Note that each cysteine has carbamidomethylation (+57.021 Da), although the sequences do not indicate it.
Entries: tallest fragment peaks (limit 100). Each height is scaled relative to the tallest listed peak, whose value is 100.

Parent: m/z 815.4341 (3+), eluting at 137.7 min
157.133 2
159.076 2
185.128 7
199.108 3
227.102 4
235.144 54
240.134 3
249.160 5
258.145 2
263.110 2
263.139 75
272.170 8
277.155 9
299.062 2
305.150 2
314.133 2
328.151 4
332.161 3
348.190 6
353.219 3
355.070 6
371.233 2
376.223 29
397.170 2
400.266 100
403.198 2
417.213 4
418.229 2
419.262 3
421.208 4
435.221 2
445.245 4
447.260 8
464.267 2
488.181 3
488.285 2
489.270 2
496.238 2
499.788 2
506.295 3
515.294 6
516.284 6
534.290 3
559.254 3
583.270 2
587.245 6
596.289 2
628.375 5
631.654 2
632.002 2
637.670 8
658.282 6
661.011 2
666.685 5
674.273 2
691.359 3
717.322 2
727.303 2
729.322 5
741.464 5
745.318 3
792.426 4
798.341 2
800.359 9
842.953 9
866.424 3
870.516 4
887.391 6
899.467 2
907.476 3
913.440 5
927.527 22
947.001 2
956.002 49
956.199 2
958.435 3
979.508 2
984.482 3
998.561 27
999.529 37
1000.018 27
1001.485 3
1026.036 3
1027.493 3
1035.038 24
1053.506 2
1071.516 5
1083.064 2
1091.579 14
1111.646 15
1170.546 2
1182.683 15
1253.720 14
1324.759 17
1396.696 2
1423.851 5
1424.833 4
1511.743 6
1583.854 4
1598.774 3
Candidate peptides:
- VYLASPETCVAAAIAGEIIDPRK (99%)
Molecular formula: C108H178N28O34S
Calculated mass: 2443.2781 Da
Explained intensity: 71%
Protein match: Aconitate hydratase A (aco, O67656)
Location: 393-415
Taxon: Aquifex aeolicus
Neutral mass: 2443.280 Da
Assigned peaks: internal-LA-28 157.133; internal-AS 159.076; internal-LA 185.128; internal-PE-28 199.108; internal-PE 227.102; a2 235.144; internal-YL-28 249.160; b2 263.139; internal-YL 277.155; internal-SPE 314.133; internal-PET 328.151; internal-YLA 348.190; y6(2+) 371.233; b3 376.223; y3 400.266; a4 419.262; internal-YLAS 435.221; b4 447.260; y8(2+) 464.267; internal-PETC 488.181; y9(2+) 499.788; a5 506.295; y4 515.294; b5-18 516.284; b5 534.290; internal-PETCV 587.245; y5 628.375; internal-PETCVA 658.282; y6 741.464; y15(2+) 792.426; y16(2+) 842.953; y17(2+) 907.476; y8 927.527; y18-18(2+) 947.001; y18(2+) 956.002; y9 998.561; y20-18(2+) 1026.036; y20(2+) 1035.038; y21-17(2+) 1083.064; y21(2+) 1091.579; y10 1111.646; y11 1182.683; y12 1253.720; y13 1324.759; y15 1583.854

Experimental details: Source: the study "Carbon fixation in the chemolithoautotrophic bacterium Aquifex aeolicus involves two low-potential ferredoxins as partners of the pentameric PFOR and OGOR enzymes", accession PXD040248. The sample analysed here came from Aquifex aeolicus. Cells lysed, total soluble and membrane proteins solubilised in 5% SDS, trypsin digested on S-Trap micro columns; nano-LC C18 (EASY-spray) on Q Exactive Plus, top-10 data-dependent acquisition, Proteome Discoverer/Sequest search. Experimental condition: strain: VF5; material: cells; medium: SME mineral medium with H2/CO2 and thiosulfate; time: late exponential phase; extract: soluble fraction. Protein digestion was performed with trypsin. Fragmentation technique: HCD.